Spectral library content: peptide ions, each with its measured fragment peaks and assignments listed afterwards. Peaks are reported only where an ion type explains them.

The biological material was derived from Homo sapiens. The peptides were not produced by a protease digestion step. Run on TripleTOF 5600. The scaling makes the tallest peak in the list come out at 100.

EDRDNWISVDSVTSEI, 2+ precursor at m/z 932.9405
243.134	22	y2-H2O
330.165	16	y3-H2O
449.225	22	y4
516.206	14	b4
630.240	24	b5
659.287	17	b11²⁺
788.337	21	a6
798.316	15	b6-H2O
816.329	56	b6
901.425	57	a7
911.409	16	b7-H2O
929.413	100	b7
1016.455	42	b8
1115.537	38	b9
1230.554	69	b10
1299.567	28	b11-H2O
1317.591	37	b11
1416.660	48	b12
1499.719	29	b13-H2O
Conf.: 99%